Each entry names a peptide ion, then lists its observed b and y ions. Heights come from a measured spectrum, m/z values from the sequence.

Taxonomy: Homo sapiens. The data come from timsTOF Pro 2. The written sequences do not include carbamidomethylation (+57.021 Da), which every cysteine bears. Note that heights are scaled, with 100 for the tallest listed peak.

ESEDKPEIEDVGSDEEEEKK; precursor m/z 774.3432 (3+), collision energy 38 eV
  404.250; 98 (y3)
  461.151; 13 (b4)
  497.222; 52 (y8(2+))
  525.733; 85 (y9(2+))
  533.293; 46 (y4)
  575.267; 55 (y10(2+))
  586.751; 4 (b10(2+))
  589.246; 29 (b5)
  632.781; 37 (y11(2+))
  636.286; 63 (b11(2+))
  662.336; 31 (y5)
  686.299; 24 (b6)
  697.302; 100 (y12(2+))
  753.844; 52 (y13(2+))
  791.378; 64 (y6)
  815.342; 34 (b7)
  866.892; 65 (y15(2+))
  894.868; 36 (b16(2+))
  906.405; 30 (y7)
  928.426; 54 (b8)
  930.939; 48 (y16(2+))
  988.453; 42 (y17(2+))
  993.437; 76 (y8)
  1023.911; 37 (b18(2+))
  1050.459; 62 (y9)
  1052.974; 9 (y18(2+))
  1057.468; 42 (b9)
  1087.958; 27 (b19(2+))
  1149.527; 71 (y10)
  1172.495; 24 (b10)
  1264.554; 54 (y11)
  1271.564; 35 (b11)
  1393.597; 16 (y12)

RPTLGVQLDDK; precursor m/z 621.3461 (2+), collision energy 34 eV
  262.140; 49 (y2)
  377.167; 56 (y3)
  468.293; 6 (b4)
  490.251; 99 (y4)
  525.314; 75 (b5)
  618.309; 47 (y5)
  624.383; 66 (b6)
  752.441; 100 (b7)
  774.399; 84 (y7)
  865.525; 34 (b8)
  887.483; 34 (y8)
  980.552; 32 (b9)
  988.531; 47 (y9)
  1085.584; 14 (y10)
  1095.579; 72 (b10)

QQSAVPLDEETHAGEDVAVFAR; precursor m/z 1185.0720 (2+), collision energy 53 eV
  257.124; 57 (b2)
  344.156; 57 (b3)
  393.224; 49 (y3)
  415.194; 41 (b4)
  492.293; 48 (y4)
  514.262; 79 (b5)
  563.330; 58 (y5)
  662.398; 100 (y6)
  724.399; 44 (b7)
  777.425; 27 (y7)
  839.426; 38 (b8)
  906.468; 28 (y8)
  963.489; 23 (y9)
  1034.526; 61 (y10)
  1097.511; 33 (b10)
  1171.585; 21 (y11)
  1272.633; 26 (y12)
  1401.676; 33 (y13)

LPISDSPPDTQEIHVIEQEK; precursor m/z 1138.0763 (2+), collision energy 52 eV
  404.214; 56 (y3)
  526.287; 94 (b5)
  533.257; 83 (y4)
  613.319; 59 (b6)
  646.341; 92 (y5)
  710.372; 67 (b7)
  745.409; 100 (y6)
  882.468; 40 (y7)
  922.452; 86 (b9)
  1151.558; 56 (b11)
  1565.781; 50 (y13)

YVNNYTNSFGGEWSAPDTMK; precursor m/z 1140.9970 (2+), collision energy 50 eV
  377.182; 34 (b3)
  379.201; 7 (y3)
  491.225; 54 (b4)
  591.281; 100 (y5)
  654.288; 64 (b5)
  662.318; 33 (y6)
  749.350; 32 (y7)
  755.336; 20 (b6)
  869.379; 36 (b7)
  935.429; 31 (y8)
  956.411; 25 (b8)
  1064.472; 43 (y9)
  1103.479; 28 (b9)
  1121.493; 15 (y10)
  1178.515; 48 (y11)
  1217.522; 25 (b11)
  1325.583; 10 (y12)
  1526.658; 16 (y14)
  1690.713; 29 (b15)

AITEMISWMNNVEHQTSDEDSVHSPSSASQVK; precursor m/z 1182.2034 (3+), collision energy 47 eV
  461.272; 79 (y4)
  514.262; 60 (y10(2+))
  546.259; 33 (b5)
  659.343; 56 (b6)
  729.347; 71 (y14(2+))
  746.375; 53 (b7)
  803.426; 21 (y8)
  830.376; 100 (y16(2+))
  890.458; 60 (y9)
  944.930; 64 (y18(2+))
  1126.585; 29 (y11)
  1177.538; 93 (b10)
  1184.536; 47 (y22(2+))
  1371.592; 56 (b24(2+))

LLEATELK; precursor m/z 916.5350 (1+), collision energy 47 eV
  356.218; 38 (b3)
  427.255; 54 (b4)
  490.287; 100 (y4)
  528.303; 62 (b5)
  561.324; 78 (y5)
  657.345; 62 (b6)
  690.367; 74 (y6)

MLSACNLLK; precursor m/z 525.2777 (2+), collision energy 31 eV
  487.324; 35 (y4)
  647.354; 31 (y5)
  718.392; 48 (y6)
  805.424; 100 (y7)
  918.508; 32 (y8)

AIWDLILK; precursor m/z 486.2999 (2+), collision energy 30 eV
  260.197; 98 (y2)
  486.365; 92 (y4)
  599.319; 75 (b5)
  601.392; 52 (y5)
  787.471; 100 (y6)

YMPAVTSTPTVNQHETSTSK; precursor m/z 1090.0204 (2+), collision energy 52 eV
  463.201; 47 (b4)
  523.272; 55 (y5)
  562.269; 100 (b5)
  652.315; 29 (y6)
  663.317; 45 (b6)
  789.374; 6 (y7)
  851.397; 34 (b8)
  1031.475; 19 (y9)
  1328.644; 28 (y12)
  1429.692; 4 (y13)
  1516.724; 29 (y14)
  1617.771; 17 (y15)

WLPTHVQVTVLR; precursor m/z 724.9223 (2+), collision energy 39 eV
  635.330; 23 (b5)
  715.446; 100 (y6)
  734.398; 10 (b6)
  814.515; 36 (y7)
  951.573; 29 (y8)
  961.525; 15 (b8)
  1052.621; 15 (y9)
  1149.674; 20 (y10)

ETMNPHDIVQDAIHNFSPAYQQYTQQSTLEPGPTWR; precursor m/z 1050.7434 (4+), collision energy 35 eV
  357.190; 96 (y6(2+))
  559.299; 25 (y4)
  616.320; 10 (y5)
  713.373; 100 (y6)
  832.407; 28 (y14(2+))
  842.416; 30 (y7)
  858.394; 59 (b15(2+))
  938.404; 48 (b8)
  955.500; 25 (y8)
  1056.547; 25 (y9)
  1141.021; 53 (b20(2+))
  1205.050; 69 (b21(2+))
  1269.079; 24 (b22(2+))
  1271.638; 20 (y11)

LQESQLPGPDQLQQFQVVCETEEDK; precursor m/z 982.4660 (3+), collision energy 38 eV
  371.193; 44 (b3)
  391.182; 44 (y3)
  520.225; 100 (y4)
  586.283; 63 (b5)
  621.273; 46 (y5)
  699.367; 62 (b6)
  750.315; 52 (y6)
  796.420; 65 (b7)
  853.441; 60 (b8)
  910.346; 23 (y7)
  1009.414; 66 (y8)
  1046.978; 23 (y17(2+))
  1065.521; 27 (b10)
  1108.483; 28 (y9)
  1124.015; 31 (y19(2+))
  1180.557; 45 (y20(2+))
  1193.580; 62 (b11)
  1236.541; 67 (y10)
  1244.587; 23 (y21(2+))
  1306.664; 45 (b12)
  1383.610; 59 (y11)
  1511.668; 29 (y12)

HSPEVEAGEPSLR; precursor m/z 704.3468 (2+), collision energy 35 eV
  472.288; 62 (y4)
  957.500; 52 (y9)
  1033.458; 100 (b10)
  1183.595; 49 (y11)
  1270.627; 54 (y12)